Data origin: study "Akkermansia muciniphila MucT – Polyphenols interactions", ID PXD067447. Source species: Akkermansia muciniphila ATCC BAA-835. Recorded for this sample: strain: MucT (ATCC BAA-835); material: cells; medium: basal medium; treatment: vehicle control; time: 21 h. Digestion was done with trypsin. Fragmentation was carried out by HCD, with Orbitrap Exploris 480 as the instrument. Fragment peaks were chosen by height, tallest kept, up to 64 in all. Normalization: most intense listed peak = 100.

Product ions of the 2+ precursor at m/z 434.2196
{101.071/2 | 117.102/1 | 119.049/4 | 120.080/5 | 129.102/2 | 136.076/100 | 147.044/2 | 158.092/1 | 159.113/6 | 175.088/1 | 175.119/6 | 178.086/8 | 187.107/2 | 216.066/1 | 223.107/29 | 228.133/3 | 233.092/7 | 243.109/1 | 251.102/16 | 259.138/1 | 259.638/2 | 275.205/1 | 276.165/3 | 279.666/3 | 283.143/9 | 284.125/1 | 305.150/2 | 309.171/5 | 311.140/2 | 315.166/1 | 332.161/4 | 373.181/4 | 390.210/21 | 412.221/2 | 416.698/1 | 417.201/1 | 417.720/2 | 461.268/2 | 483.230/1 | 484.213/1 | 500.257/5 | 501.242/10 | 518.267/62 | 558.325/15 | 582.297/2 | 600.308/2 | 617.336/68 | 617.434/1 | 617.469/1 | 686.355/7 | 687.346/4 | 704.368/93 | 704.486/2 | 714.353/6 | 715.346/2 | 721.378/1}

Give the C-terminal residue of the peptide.
Arginine, symbol R.

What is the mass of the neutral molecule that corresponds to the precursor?
866.425 Da, from (m/z − 1.00728) × 2.

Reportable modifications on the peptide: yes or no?
No reportable modification.

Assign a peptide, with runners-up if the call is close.
YSVQNTR (confidence 0.99)

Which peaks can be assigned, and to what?
101.071 -> Imm-Q, 136.076 -> Imm-Y, 158.092 -> y1-NH3, 159.113 -> SV-CO internal, 175.119 -> y1, 187.107 -> SV internal, 223.107 -> a2, 228.133 -> VQ internal, 233.092 -> b2-H2O, 243.109 -> QN internal, 251.102 -> b2, 259.138 -> y2-NH3, 259.638 -> y4++, 276.165 -> y2, 309.171 -> y5++, 315.166 -> SVQ internal, 332.161 -> b3-H2O, 373.181 -> y3-NH3, 390.210 -> y3, 500.257 -> y4-H2O, 501.242 -> y4-NH3, 518.267 -> y4, 600.308 -> y5-NH3, 617.336 -> y5, 686.355 -> y6-H2O, 687.346 -> y6-NH3, 704.368 -> y6

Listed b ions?
b2.

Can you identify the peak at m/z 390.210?
mz=390.210; ion=y3; description=the last 3 residues (NTR), charge 1+

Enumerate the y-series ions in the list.
y1, y2, y3, y4, y5 and y6.

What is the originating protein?
DNA-directed RNA polymerase subunit alpha (rpoA, B2UL53), residues 195 to 201.